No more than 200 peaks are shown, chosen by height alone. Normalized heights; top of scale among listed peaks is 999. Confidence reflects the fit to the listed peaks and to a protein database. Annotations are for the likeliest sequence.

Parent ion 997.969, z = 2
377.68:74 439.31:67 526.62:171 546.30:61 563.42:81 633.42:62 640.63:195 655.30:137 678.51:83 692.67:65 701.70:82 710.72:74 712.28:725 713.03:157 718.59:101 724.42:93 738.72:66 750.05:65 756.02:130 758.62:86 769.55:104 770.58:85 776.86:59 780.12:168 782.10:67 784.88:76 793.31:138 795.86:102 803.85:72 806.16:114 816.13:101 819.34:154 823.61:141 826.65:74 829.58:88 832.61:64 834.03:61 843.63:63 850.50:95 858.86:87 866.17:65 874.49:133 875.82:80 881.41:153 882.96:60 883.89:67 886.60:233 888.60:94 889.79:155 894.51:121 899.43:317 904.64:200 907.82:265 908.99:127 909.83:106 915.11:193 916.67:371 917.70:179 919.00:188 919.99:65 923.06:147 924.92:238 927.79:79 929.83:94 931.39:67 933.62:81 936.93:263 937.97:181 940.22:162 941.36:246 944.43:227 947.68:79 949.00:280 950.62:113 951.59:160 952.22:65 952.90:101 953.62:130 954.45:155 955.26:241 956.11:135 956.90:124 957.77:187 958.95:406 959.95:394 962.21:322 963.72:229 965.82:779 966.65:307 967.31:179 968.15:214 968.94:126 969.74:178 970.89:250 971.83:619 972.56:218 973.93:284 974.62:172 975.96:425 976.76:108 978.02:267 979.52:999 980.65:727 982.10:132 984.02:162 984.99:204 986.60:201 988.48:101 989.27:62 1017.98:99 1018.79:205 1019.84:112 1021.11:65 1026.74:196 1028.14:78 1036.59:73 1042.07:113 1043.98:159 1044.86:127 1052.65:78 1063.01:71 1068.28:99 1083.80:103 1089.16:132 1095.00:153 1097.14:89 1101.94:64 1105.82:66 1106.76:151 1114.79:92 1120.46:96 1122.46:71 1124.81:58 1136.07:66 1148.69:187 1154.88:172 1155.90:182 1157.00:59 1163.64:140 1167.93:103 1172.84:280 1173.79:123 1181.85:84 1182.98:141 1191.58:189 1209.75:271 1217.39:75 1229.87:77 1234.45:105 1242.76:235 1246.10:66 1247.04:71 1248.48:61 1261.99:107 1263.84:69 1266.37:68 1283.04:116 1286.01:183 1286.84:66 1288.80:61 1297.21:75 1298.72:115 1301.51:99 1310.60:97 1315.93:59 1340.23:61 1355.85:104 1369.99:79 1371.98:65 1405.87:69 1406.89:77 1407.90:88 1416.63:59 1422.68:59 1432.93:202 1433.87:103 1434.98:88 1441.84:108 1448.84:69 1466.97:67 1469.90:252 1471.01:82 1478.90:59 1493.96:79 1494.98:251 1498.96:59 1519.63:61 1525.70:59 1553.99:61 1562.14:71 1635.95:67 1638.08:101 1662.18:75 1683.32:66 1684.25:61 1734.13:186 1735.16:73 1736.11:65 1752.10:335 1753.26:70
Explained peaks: 526.62 -> y5, 640.63 -> y6, 769.55 -> y7, 916.67 -> y8, 1172.84 -> y10, 1286.01 -> y11, 1432.93 -> y12, 563.42 -> b5, 823.61 -> b7, 951.59 -> b8, 1355.85 -> b11, 1469.90 -> b12, 1638.08 -> b14, 1752.10 -> b15, 546.30 -> b5-NH3, 933.62 -> b8-H2O, 1209.75 -> b10-NH3, 917.70 -> y8 13C, 1173.79 -> y10 13C, 1286.84 -> y11 13C, 1433.87 -> y12 13C, 1471.01 -> b12 13C, 1753.26 -> b15 13C
Assignment: TPNSYM[Oxidation]LQQFENPANPK (prob. 98%)
Mods: oxidation on M6 | Molecular formula: C87H131N23O29S | Bonds covered: 10 of 16 | Taxon: Selaginella moellendorffii | Order taken from the database: T1-Y5, P13-A14, P16-K17

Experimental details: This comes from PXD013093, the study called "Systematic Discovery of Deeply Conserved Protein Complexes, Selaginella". Sample from Selaginella moellendorffii. The proteins had been digested by trypsin. Recorded on Orbitrap Fusion Lumos. Low-resolution MS/MS; allow 0.5 m/z on fragment masses.